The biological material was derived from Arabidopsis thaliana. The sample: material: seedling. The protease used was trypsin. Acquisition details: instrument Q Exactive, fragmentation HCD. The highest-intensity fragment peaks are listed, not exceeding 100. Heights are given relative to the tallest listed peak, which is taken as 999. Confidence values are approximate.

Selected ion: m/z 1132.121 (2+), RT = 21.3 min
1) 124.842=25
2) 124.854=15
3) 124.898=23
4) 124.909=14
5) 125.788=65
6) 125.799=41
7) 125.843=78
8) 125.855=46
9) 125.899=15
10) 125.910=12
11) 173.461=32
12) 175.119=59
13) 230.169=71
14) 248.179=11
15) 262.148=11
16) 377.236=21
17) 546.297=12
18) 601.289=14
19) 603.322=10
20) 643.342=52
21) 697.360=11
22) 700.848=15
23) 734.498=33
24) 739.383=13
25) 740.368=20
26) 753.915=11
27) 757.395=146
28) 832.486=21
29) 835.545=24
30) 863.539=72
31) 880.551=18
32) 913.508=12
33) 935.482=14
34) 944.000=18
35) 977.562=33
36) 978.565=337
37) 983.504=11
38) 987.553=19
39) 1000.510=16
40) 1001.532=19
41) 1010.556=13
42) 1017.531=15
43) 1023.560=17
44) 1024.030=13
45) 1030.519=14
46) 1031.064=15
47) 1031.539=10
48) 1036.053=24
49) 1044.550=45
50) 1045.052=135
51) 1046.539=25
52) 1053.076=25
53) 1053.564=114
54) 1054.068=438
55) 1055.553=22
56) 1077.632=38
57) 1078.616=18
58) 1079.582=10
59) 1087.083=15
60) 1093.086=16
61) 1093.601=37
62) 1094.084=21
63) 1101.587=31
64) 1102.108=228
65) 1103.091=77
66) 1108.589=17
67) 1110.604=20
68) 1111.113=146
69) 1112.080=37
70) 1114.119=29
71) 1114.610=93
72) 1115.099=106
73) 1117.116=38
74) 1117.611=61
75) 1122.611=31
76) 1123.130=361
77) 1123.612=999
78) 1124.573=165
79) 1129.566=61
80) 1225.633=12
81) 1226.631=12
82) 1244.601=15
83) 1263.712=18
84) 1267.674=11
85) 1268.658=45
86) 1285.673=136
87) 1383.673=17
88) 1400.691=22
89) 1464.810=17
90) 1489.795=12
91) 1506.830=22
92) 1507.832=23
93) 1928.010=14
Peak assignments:
175.119	y1+ +R
262.148	y2+ +S
546.297	y6+
603.322	y7+ +G
757.395	y9+ +PG
913.508	y10+ +R
1000.510	y11+ +S
1285.673	y13+ +VW
643.342	y13++
1400.691	y14+ +D
700.848	y14++
944.000	y16++ +K[TMT6plex]E
377.236	b1+ +[TMT6plex]-F
734.498	b2+ +K[TMT6plex]
863.539	b3+ +E
978.565	b4+ +D
1077.632	b5+ +V
1263.712	b6+ +W
1506.830	b8+ +SR
753.915	b8++
1001.532	b15++
1045.052	b16++ +S
739.383	y9-H2O+
740.368	y9-NH3+
983.504	y11-NH3+
1267.674	y13-H2O+
1268.658	y13-NH3+
1383.673	y14-NH3+
935.482	y16-NH3++
1489.795	b8-NH3+
1036.053	b16-H2O++
835.545	a3+
1123.130	precursor-H2O++
1123.612	precursor-NH3++
230.169	tag ion
1507.832	b8+ iso1
Proposed peptide: [TMT6plex]-FK[TMT6plex]EDVWSRPGGGGGISR
Assignment confidence: 0.99
Modified residues: a TMT 6/10/11-plex tag on the N-terminus and a TMT 6/10/11-plex tag on K2
Elemental formula: C95[13C]8H161N27[15N]2O28
Matched intensity: 52%